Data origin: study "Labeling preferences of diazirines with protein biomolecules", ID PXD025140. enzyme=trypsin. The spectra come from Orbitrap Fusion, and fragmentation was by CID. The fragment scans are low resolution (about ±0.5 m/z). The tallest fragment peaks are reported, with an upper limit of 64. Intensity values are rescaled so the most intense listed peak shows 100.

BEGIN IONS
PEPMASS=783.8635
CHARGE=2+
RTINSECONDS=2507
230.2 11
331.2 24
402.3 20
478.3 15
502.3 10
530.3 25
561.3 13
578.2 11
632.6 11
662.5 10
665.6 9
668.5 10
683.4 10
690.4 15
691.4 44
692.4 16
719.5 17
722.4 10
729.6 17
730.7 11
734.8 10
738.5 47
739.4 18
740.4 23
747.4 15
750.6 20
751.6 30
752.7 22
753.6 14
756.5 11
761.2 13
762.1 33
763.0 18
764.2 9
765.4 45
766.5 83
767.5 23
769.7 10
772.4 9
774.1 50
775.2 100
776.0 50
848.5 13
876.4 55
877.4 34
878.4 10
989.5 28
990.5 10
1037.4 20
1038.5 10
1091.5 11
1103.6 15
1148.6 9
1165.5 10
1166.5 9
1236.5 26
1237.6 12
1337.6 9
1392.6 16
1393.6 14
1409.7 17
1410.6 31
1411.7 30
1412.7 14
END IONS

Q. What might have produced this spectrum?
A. [TMT6plex]-TAQC[Carbamidomethyl]GEINC[Carbamidomethyl]ER, probability 0.99

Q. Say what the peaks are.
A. 578.2 (y4) | 691.4 (y5) | 877.4 (y7) | 1037.4 (y8) | 1165.5 (y9) | 1236.5 (y10) | 331.2 (b1) | 402.3 (b2) | 530.3 (b3) | 690.4 (b4) | 747.4 (b5) | 876.4 (b6) | 989.5 (b7) | 1103.6 (b8) | 1392.6 (b10) | 561.3 (y4-NH3) | 502.3 (a3) | 775.2 (p-H2O(2+)) | 692.4 (y5 13C) | 878.4 (y7 13C) | 990.5 (b7 13C) | 1038.5 (y8 13C) | 1166.5 (y9 13C) | 1237.6 (y10 13C) | 1393.6 (b10 13C)

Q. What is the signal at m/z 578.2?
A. Assignment for m/z 578.2: y4, i.e. the last 4 residues (NCER), charge 1+.

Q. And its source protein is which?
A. Cysteine-rich motor neuron 1 protein (CRIM1, Q9NZV1), residues 368 to 378.